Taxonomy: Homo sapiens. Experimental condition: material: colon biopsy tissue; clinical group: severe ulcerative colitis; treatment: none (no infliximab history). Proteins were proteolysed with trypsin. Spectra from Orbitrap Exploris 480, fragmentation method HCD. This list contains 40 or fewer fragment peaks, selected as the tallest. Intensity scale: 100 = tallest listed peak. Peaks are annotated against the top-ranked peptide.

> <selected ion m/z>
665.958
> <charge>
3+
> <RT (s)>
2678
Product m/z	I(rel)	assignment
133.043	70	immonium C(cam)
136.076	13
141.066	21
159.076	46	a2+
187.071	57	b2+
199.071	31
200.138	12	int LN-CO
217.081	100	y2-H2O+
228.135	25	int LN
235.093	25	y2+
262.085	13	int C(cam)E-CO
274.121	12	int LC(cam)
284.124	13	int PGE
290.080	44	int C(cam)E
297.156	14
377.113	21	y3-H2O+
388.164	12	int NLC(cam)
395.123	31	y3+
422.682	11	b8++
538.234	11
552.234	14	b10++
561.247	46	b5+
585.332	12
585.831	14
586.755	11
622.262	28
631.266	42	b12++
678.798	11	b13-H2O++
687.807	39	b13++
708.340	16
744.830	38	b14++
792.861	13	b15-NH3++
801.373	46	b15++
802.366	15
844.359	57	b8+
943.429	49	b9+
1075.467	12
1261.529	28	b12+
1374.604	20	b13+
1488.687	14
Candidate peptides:
1. GEMSRPGEVC(cam)SALNLC(cam)ES: 99%
PTMs: carbamidomethylation on C10 and carbamidomethylation on C16 | Molecular formula: C78H130N24O31S3 | Monoisotopic mass: 1994.8496 Da | Explained intensity: 81% | Cleavages seen: 10 of 17 | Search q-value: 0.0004 | Precursor neutral mass: 1994.852 Da